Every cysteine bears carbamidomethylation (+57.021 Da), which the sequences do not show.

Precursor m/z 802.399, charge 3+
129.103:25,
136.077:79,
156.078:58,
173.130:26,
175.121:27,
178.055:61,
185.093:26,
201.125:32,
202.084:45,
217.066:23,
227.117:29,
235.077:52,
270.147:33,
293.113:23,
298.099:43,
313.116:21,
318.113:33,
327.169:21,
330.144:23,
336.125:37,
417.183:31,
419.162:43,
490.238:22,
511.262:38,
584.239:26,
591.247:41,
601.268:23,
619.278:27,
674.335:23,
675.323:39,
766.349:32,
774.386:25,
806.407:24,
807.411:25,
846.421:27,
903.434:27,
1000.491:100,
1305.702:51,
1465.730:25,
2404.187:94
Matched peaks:
1000.491 y10
136.077 immonium Y
156.078 y1
202.084 b2
511.262 y5
227.117 y2
903.434 y9
330.144 b3
674.335 y6
313.116 b3-NH3
327.169 PTGA internal
Proposed sequence: SNQPSPAVHSSTVIPTGAYGQVAH (prob. 90%)
Modified residues: none | Chemical formula: C104H161N31O35 | Calculated mass: 2404.1771 Da | Intensity explained: 32% | Bond coverage: 8 of 23 | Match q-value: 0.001 | From protein: Protein TANC2 (TANC2, Q9HCD6) | Species: Homo sapiens | Neutral mass: 2404.175 Da

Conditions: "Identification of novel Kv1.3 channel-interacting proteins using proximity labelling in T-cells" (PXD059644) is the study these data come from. Organism: Homo sapiens. Experimental condition: strain: Jurkat clone E6-1; material: cells; medium: RPMI-1640 with 10% FBS. The digestion used trypsin. MS used: Q Exactive. Charge deconvolution was applied to those fragments whose charge was readable.